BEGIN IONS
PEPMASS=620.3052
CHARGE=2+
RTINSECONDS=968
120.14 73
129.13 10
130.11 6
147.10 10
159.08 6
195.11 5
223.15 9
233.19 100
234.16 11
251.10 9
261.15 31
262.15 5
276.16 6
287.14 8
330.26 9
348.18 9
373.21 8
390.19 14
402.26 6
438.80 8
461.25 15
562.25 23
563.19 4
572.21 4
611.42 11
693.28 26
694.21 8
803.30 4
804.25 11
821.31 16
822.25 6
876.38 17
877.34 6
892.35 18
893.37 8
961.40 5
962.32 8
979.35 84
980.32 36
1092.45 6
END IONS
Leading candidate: FLSAQMTANEK
P(correct): 99%
Calculated mass: 1238.5965 Da | Precursor mass error: -0.5 ppm | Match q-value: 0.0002 | From protein: Telomere-associated protein RIF1 (Rif1, Q9XZ34) | Position in protein: 1266-1276 | Species: Drosophila melanogaster | Stretches of unproven order: none
Matched peaks: 147.10 [y1]; 276.16 [y2]; 390.19 [y3]; 461.25 [y4]; 562.25 [y5]; 693.28 [y6]; 821.31 [y7]; 892.35 [y8]; 979.35 [y9]; 1092.45 [y10]; 261.15 [b2]; 348.18 [b3]; 129.13 [y1-H2O]; 373.21 [y3-NH3]; 803.30 [y7-H2O]; 804.25 [y7-NH3]; 961.40 [y9-H2O]; 962.32 [y9-NH3]; 330.26 [b3-H2O]; 233.19 [a2]; 611.42 [p-H2O(2+)]; 563.19 [y5 iso1]; 694.21 [y6 iso1]; 822.25 [y7 iso1]; 893.37 [y8 iso1]; 980.32 [y9 iso1]

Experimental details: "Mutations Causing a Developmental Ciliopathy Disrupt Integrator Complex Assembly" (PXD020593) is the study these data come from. Species in the dataset: Drosophila melanogaster and Homo sapiens. Peptides were produced with trypsin as the protease. Instrument = Orbitrap Fusion. Fragment m/z values are accurate only to about 0.5.